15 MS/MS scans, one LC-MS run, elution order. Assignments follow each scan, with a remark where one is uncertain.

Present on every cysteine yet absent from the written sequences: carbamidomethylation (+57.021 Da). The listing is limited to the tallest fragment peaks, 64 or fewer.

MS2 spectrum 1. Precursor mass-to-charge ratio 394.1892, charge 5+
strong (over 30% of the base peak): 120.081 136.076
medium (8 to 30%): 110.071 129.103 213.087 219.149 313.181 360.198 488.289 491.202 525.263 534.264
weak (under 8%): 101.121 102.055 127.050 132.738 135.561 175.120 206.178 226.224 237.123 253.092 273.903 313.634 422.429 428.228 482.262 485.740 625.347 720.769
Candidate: FVDHHTYPDTEHKGQR (90%)
Explained intensity: 80%
Fragment assignments: 175.120 is y1; 360.198 is y3; 488.289 is y4; 625.347 is y5; 313.181 is y5^2; 428.228 is y7^2; 485.740 is y8^2; 534.264 is y9^2; 525.263 is y9-H2O^2; 219.149 is a2; 213.087 is int PD; 253.092 is int DH; 491.202 is int DHHT; 102.055 is imm E; 110.071 is imm H; 120.081 is imm F; 136.076 is imm Y

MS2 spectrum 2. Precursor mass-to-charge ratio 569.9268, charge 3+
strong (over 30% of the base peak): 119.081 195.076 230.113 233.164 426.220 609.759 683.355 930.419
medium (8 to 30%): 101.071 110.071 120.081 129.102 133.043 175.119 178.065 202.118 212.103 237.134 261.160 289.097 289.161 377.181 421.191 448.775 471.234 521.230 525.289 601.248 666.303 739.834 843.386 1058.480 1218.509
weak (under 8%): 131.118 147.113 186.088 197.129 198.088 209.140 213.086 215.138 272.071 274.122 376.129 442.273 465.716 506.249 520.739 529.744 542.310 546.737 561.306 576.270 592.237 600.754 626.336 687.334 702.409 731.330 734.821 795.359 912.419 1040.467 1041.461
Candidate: TQFICQSCGTVHNR (99%)
Explained intensity: 73%
Fragment assignments: 175.119 is y1; 289.161 is y2; 426.220 is y3; 525.289 is y4; 626.336 is y5; 683.355 is y6; 843.386 is y7; 930.419 is y8; 465.716 is y8^2; 1058.480 is y9; 529.744 is y9^2; 1218.509 is y10; 609.759 is y10^2; 666.303 is y11^2; 739.834 is y12^2; 230.113 is b2; 377.181 is b3; 1040.467 is y9-H2O; 1041.461 is y9-NH3; 520.739 is y9-H2O^2; 521.230 is y9-NH3^2; 600.754 is y10-H2O^2; 601.248 is y10-NH3^2; 212.103 is b2-H2O; 213.086 is b2-NH3; 202.118 is a2; 209.140 is int VH-CO; 233.164 is int FI-CO; 237.134 is int VH; 261.160 is int FI; 274.122 is int IC; 289.097 is int CQ; 376.129 is int CQS; 421.191 is int FIC; 101.071 is imm Q; 110.071 is imm H; 120.081 is imm F; 133.043 is imm C(cam)

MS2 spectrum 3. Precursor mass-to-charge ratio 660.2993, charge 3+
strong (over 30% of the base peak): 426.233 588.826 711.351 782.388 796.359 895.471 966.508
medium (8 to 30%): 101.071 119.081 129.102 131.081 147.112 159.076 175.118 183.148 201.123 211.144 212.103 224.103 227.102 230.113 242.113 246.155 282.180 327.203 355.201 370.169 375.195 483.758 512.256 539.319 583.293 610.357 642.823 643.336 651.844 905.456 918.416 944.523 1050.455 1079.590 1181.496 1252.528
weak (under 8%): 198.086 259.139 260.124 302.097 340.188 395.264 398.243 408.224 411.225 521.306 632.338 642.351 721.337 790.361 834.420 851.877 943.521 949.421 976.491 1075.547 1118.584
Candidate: SATQPEIAMTEDKDEADK (90%)
Explained intensity: 19%
Fragment assignments: 147.112 is y1; 1050.455 is y9; 1181.496 is y10; 1252.528 is y11; 796.359 is y14^2; 159.076 is b2; 260.124 is b3; 129.102 is y1-H2O; 851.877 is y15-NH3^2; 242.113 is b3-H2O; 370.169 is b4-H2O; 131.081 is a2; 101.071 is imm Q
Another precursor seems to contribute: GSPLALAQAHEAR, 2+, precursor 660.85. Ions: 175.118 is y1; 246.155 is y2; 375.195 is y3; 426.233 is b5; 512.256 is y4; 539.319 is b6; 583.293 is y5; 610.357 is b7; 711.351 is y6; 782.388 is y7; 895.471 is y8; 966.508 is y9; 1075.547 is b11; 1079.590 is y10

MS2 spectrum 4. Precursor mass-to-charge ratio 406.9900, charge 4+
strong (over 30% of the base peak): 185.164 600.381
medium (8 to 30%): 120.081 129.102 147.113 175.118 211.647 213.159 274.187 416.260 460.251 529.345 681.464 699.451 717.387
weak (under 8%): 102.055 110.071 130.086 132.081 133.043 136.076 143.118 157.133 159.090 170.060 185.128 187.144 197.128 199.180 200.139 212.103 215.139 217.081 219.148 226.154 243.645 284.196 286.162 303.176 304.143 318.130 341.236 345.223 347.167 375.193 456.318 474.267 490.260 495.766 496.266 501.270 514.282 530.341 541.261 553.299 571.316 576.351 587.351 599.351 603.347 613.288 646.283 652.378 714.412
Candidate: M[Oxidation]RPITDTIPKPLVK (90%)
Explained intensity: 14%
Fragment assignments: 147.113 is y1; 456.318 is y4; 681.464 is y6; 341.236 is y6^2; 304.143 is b2; 514.282 is b4; 129.102 is y1-H2O; 130.086 is y1-NH3; 284.196 is y5-NH3^2; 496.266 is b4-H2O

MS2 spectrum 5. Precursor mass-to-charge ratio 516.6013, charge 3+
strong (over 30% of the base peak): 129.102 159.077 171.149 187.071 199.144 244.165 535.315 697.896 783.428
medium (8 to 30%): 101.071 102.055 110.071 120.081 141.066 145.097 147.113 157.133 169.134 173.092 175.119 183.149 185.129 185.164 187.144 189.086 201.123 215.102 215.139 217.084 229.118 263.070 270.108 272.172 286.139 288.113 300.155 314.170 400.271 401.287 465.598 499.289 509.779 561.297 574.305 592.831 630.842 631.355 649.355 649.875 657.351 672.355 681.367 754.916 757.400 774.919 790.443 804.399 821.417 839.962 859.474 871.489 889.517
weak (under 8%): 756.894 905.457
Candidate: ADTIEFAKVEAEPK (99%)
Explained intensity: 31%
Fragment assignments: 147.113 is y1; 244.165 is y2; 672.355 is y6; 871.489 is y8; 509.779 is y9^2; 574.305 is y10^2; 630.842 is y11^2; 681.367 is y12^2; 187.071 is b2; 288.113 is b3; 129.102 is y1-H2O; 783.428 is y7-NH3; 270.108 is b3-H2O; 159.077 is a2; 300.155 is int VEA; 102.055 is imm E; 120.081 is imm F

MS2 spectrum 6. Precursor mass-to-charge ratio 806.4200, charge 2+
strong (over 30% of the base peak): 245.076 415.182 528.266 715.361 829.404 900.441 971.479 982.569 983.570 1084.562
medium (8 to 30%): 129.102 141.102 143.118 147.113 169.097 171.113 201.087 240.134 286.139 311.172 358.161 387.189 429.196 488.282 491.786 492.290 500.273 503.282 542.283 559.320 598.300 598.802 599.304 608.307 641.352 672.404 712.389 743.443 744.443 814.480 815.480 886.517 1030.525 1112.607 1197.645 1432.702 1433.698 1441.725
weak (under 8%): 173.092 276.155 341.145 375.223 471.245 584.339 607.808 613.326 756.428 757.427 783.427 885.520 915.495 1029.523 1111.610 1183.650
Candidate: AVDEIIAANPDQVEK (90%)
Explained intensity: 58%
Fragment assignments: 147.113 is y1; 276.155 is y2; 375.223 is y3; 503.282 is y4; 715.361 is y6; 829.404 is y7; 900.441 is y8; 971.479 is y9; 1084.562 is y10; 1197.645 is y11; 1441.725 is y13; 171.113 is b2; 286.139 is b3; 415.182 is b4; 528.266 is b5; 641.352 is b6; 712.389 is b7; 783.427 is b8; 129.102 is y1-H2O; 143.118 is a2; 387.189 is a4; 500.273 is a5; 245.076 is int DE; 341.145 is int PDQ; 358.161 is int DEI; 471.245 is int DEII
Another precursor seems to contribute: KAAALETASADTTAEPAAALAGAGGVK, 3+, precursor 805.09. Ions: 488.282 is y6; 559.320 is y7; 584.339 is b6; 672.404 is y8; 743.443 is y9; 756.428 is b8; 814.480 is y10; 885.520 is y11; 982.569 is y12; 1029.523 is b11; 1111.610 is y13

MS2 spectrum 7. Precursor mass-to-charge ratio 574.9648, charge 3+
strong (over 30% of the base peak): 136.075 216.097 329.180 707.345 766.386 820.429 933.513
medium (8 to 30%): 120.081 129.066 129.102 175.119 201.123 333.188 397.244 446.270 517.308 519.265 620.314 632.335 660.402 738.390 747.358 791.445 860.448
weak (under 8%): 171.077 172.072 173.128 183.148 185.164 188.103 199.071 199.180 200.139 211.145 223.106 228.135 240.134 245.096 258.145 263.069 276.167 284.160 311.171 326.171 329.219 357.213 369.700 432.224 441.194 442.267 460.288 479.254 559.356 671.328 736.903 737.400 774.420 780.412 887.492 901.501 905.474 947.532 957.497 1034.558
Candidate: YSYRPVPLDDALSAR (99%)
Explained intensity: 28%
Fragment assignments: 175.119 is y1; 333.188 is y3; 446.270 is y4; 517.308 is y5; 632.335 is y6; 747.358 is y7; 860.448 is y8; 957.497 is y9; 479.254 is y9^2; 736.903 is y13^2; 780.412 is y14^2; 766.386 is b6; 432.224 is b7^2; 223.106 is a2; 738.390 is a6; 326.171 is int PLD; 441.194 is int PLDD; 136.075 is imm Y; 737.400 is y13^2 isotope
Another precursor seems to contribute: TNLLSTGWTR, 2+, precursor 574.81. Ions: 216.097 is b2; 276.167 is y2; 329.180 is b3; 442.267 is b4; 519.265 is y4; 620.314 is y5; 707.345 is y6; 820.429 is y7; 933.513 is y8

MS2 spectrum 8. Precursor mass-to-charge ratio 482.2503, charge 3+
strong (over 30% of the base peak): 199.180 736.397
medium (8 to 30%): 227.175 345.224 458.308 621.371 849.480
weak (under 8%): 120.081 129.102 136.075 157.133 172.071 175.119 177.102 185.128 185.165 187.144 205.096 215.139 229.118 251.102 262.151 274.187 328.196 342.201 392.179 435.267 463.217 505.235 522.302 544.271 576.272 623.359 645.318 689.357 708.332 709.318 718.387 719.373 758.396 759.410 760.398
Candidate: GNASEIIALAGGESR (90%)
Explained intensity: 8%
Fragment assignments: 175.119 is y1; 262.151 is y2; 505.235 is y5; 576.272 is y6; 689.357 is y7; 760.398 is y8; 172.071 is b2

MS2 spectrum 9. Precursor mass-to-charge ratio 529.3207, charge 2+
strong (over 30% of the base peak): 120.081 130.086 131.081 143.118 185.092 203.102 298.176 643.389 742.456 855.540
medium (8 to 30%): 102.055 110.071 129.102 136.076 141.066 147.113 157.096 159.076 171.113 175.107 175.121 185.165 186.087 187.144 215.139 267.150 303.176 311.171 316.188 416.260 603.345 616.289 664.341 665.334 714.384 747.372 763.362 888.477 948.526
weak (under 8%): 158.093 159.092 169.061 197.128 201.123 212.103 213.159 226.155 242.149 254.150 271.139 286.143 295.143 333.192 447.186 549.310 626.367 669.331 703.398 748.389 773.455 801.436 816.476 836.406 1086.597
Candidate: TTLVNLLQR (99%)
Explained intensity: 49%
Fragment assignments: 175.121 is y1; 303.176 is y2; 416.260 is y3; 643.389 is y5; 742.456 is y6; 855.540 is y7; 203.102 is b2; 316.188 is b3; 158.093 is y1-NH3; 626.367 is y5-NH3; 185.092 is b2-H2O; 298.176 is b3-H2O; 175.107 is a2; 185.165 is int LV-CO; 187.144 is int TL-CO; 197.128 is int TL-H2O; 213.159 is int LV; 215.139 is int TL; 242.149 is int LQ

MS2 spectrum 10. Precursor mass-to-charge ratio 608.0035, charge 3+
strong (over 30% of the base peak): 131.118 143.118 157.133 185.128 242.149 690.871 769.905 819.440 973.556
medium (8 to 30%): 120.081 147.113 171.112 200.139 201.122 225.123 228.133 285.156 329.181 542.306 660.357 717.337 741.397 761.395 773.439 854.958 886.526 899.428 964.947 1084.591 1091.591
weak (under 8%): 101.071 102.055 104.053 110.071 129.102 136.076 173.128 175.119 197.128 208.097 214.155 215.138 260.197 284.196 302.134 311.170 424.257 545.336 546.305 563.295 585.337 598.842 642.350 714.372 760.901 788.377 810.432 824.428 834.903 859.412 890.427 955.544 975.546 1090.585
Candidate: LAVGTPGWALRDEIAPR (50%); else LAVGTPGWALRDELAPR (50%)
The sequence fits with Ile and with Leu.
Fragment assignments (best match): 175.119 is y1; 585.337 is y5; 642.350 is y11^2; 690.871 is y12^2; 741.397 is y13^2; 769.905 is y14^2; 819.440 is y15^2; 854.958 is y16^2; 185.128 is b2; 284.196 is b3; 760.901 is y14-H2O^2; 761.395 is y14-NH3^2; 810.432 is y15-H2O^2; 424.257 is b5-H2O; 157.133 is a2; 228.133 is int AVG; 102.055 is imm E
Another precursor seems to contribute: LQSLIDDAVLK, 2+, precursor 607.85. Ions: 147.113 is y1; 242.149 is b2; 260.197 is y2; 329.181 is b3; 660.357 is y6; 773.439 is y7; 886.526 is y8; 973.556 is y9

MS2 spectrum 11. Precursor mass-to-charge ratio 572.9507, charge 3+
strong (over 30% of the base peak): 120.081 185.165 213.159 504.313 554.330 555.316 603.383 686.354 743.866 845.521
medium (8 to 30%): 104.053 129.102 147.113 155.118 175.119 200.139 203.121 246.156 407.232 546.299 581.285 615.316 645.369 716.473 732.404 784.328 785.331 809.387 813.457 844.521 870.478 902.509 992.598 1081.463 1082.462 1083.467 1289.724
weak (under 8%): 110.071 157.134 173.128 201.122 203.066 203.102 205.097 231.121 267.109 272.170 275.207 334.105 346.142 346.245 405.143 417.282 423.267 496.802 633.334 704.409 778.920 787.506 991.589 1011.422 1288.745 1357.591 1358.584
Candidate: VMDPIWDSLREEAR (90%)
Explained intensity: 17%
Fragment assignments: 175.119 is y1; 246.156 is y2; 581.285 is y9^2; 686.354 is y11^2; 743.866 is y12^2; 809.387 is y13^2; 346.142 is b3; 203.121 is a2; 104.053 is imm M
Another precursor seems to contribute: VLSDMAIHEPEAFGALVSAAKK, 4+, precursor 571.81. Ions: 147.113 is y1; 213.159 is b2; 275.207 is y2; 346.245 is y3; 417.282 is y4; 504.313 is y5; 603.383 is y6; 787.506 is y8; 844.521 is y9; 991.589 is y10

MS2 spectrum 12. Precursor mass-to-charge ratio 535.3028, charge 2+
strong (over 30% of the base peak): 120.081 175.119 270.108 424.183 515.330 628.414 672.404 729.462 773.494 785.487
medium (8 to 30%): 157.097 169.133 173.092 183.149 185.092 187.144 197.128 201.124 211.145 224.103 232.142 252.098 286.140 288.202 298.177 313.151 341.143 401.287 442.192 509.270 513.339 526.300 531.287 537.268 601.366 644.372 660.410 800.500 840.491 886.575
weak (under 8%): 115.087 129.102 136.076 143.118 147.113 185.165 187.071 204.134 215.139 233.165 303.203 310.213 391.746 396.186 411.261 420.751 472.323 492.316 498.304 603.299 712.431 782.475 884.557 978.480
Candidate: [Gln->pyro-Glu]-QSAATLNLLR (99%)
Explained intensity: 52%
Fragment assignments: 175.119 is y1; 288.202 is y2; 401.287 is y3; 515.330 is y4; 628.414 is y5; 729.462 is y6; 800.500 is y7; 270.108 is b3; 341.143 is b4; 442.192 is b5; 498.304 is y4-NH3; 712.431 is y6-NH3; 391.746 is y7-H2O^2; 252.098 is b3-H2O; 424.183 is b5-H2O; 537.268 is b6-H2O; 313.151 is a4; 526.300 is prec-H2O^2; 173.092 is int AT; 187.144 is int TL-CO; 197.128 is int TL-H2O; 215.139 is int TL
Another precursor seems to contribute: SPILFPIVGK, 2+, precursor 535.83. Ions: 147.113 is y1; 185.092 is b2; 204.134 is y2; 298.177 is b3; 303.203 is y3; 411.261 is b4; 513.339 is y5; 660.410 is y6; 773.494 is y7; 886.575 is y8

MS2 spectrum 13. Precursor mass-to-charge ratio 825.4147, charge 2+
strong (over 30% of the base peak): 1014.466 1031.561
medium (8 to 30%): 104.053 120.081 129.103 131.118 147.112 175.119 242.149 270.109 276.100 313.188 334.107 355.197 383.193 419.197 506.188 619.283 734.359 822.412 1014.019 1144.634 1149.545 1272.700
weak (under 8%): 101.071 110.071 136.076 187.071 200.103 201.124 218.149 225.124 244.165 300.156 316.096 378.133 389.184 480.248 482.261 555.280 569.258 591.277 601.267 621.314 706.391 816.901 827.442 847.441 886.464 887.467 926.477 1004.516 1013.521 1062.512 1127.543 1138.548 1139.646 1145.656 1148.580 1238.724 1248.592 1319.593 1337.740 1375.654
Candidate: TEM[Oxidation]QLPSLLNNAFR (90%)
Explained intensity: 36%
Fragment assignments: 175.119 is y1; 621.314 is y5; 1031.561 is y9; 1144.634 is y10; 1272.700 is y11; 378.133 is b3; 506.188 is b4; 619.283 is b5; 555.280 is b5-CH4SO; 601.267 is b5-H2O; 591.277 is a5; 816.901 is prec-NH3^2; 389.184 is int M[Oxidation]QL; 101.071 is imm Q; 104.053 is imm M; 120.081 is imm F

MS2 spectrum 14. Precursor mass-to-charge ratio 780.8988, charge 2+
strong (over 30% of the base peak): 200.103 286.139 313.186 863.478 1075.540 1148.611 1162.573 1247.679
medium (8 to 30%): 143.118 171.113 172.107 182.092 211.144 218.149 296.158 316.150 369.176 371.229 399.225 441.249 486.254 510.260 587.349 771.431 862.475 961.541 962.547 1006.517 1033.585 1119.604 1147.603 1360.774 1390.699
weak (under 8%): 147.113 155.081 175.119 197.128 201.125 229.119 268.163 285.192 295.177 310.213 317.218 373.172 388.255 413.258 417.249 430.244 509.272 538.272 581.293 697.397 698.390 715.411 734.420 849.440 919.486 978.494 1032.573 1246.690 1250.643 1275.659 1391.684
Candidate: AVDLSPEDFAVIER (99%)
Explained intensity: 39%
Fragment assignments: 175.119 is y1; 417.249 is y3; 587.349 is y5; 734.420 is y6; 849.440 is y7; 978.494 is y8; 1075.540 is y9; 538.272 is y9^2; 1162.573 is y10; 1275.659 is y11; 1390.699 is y12; 171.113 is b2; 286.139 is b3; 399.225 is b4; 486.254 is b5; 143.118 is a2; 371.229 is a4; 316.150 is int DLS
Another precursor seems to contribute: QAIVDAVFQGAAAVAK, 2+, precursor 779.93. Ions: 147.113 is y1; 200.103 is b2; 218.149 is y2; 313.186 is b3; 317.218 is y3; 388.255 is y4; 715.411 is y8; 862.475 is y9; 961.541 is y10; 1147.603 is y12

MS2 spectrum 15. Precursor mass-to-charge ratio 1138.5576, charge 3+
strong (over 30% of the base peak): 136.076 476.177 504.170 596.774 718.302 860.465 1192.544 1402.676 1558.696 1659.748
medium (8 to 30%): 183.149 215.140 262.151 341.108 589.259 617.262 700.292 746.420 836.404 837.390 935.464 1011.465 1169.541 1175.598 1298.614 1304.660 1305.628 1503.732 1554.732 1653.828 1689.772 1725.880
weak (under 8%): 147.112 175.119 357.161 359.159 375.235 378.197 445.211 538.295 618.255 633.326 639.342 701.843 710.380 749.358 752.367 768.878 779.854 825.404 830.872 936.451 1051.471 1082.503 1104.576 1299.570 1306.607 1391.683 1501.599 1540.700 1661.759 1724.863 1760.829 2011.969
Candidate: FRETVINPFAESYVAGETPIPCVSCNQTVK (99%)
Explained intensity: 48%
Fragment assignments: 147.112 is y1; 749.358 is y6; 836.404 is y7; 935.464 is y8; 1192.544 is y10; 596.774 is y10^2; 1305.628 is y11; 1402.676 is y12; 701.843 is y12^2; 1503.732 is y13; 752.367 is y13^2; 1689.772 is y15; 1760.829 is y16; 633.326 is b5; 746.420 is b6; 860.465 is b7; 1104.576 is b9; 1175.598 is b10; 1304.660 is b11; 1391.683 is b12; 1554.732 is b13; 1653.828 is b14; 1724.863 is b15; 2011.969 is b18; 768.878 is b13-H2O^2; 357.161 is int PCV; 136.076 is imm Y; 1725.880 is b15 isotope

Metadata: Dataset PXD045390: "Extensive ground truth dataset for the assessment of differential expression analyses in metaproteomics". Proteins were digested with trypsin. Which instrument and fragmentation? Orbitrap Exploris 480 and HCD.